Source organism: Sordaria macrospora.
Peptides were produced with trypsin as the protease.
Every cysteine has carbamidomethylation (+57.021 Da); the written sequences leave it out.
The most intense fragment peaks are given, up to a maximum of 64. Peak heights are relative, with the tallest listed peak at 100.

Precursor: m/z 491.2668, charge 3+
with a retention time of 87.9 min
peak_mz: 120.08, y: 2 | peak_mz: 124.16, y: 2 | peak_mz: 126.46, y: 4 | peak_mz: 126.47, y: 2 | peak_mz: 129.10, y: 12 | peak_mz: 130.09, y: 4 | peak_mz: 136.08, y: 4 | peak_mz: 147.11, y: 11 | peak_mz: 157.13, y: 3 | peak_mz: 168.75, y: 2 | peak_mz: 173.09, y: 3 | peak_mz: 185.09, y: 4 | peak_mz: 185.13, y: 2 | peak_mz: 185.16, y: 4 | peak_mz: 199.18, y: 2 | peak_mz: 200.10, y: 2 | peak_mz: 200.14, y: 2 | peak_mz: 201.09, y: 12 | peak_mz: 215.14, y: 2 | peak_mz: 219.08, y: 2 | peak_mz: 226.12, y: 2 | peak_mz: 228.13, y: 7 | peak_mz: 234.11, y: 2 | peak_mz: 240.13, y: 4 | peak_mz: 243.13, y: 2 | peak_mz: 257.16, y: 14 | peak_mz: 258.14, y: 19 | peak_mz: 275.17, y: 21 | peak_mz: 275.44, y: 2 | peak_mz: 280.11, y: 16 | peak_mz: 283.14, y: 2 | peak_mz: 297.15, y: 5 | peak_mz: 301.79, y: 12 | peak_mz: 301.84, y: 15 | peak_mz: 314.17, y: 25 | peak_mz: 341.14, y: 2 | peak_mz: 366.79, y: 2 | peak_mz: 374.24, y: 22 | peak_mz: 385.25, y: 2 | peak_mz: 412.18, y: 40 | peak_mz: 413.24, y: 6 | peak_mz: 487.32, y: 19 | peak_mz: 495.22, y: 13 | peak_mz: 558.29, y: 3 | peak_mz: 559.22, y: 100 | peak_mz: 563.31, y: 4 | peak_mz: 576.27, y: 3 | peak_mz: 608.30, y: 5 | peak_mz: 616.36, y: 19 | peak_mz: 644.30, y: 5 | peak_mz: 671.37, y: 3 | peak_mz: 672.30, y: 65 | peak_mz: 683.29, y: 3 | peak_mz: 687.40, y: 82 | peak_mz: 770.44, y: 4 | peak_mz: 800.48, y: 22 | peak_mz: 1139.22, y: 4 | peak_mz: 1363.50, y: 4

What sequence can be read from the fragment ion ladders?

Taking the precursor at m/z 491.2668 with its charge of 3+, we get a neutral mass of 1470.779 Da.

y series | from C-terminus | start H2O + H+ (19.018):
y1 147.11: +128.09 = K
y2 275.17: +128.06 = Q
y3 374.24: +99.07 = V
y4 487.32: +113.08 = L/I
y5 616.36: +129.04 = E
y6 687.40: +71.04 = A
y7 800.48: +113.08 = L/I
How far from the last y ion to MH+? 671.31 = a gap, left open

The b ladder begins at 1.007 (a proton) and is read from the N-terminus:
b? 341.14: +340.13 = a gap, left open
b? 412.18: +71.04 = A
b? 559.22: +147.04 = M(+15.99)
b? 672.30: +113.08 = L/I

From these steps alone: {340.13}AM(ox)LLAELVQK. Mass does not tell L from I, so L stands for either.

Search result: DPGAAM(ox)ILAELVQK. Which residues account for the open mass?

DPGA accounts for the 340.13 gap (calc. 340.138).
Peptide mass: 1470.775 Da (calculated).

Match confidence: firm, 99%
Assigned peaks: 129.10 is y1-H2O; 130.09 is y1-NH3; 147.11 is y1; 157.13 is internal LA-CO; 173.09 is internal AE-CO; 185.09 is a2; 185.13 is internal LA; 200.10 is internal GAA; 200.14 is internal VQ-CO; 201.09 is internal AE; 215.14 is internal EL-CO; 219.08 is internal AM(ox); 226.12 is internal PGA; 228.13 is internal VQ; 243.13 is internal EL; 257.16 is y2-H2O; 258.14 is y2-NH3; 275.17 is y2; 297.15 is internal PGAA; 314.17 is internal LAE; 341.14 is b4; 374.24 is y3; 412.18 is b5; 413.24 is internal AELV; 487.32 is y4; 495.22 is b6-CH4SO; 559.22 is b6; 608.30 is b7-CH4SO; 616.36 is y5; 672.30 is b7; 687.40 is y6; 800.48 is y7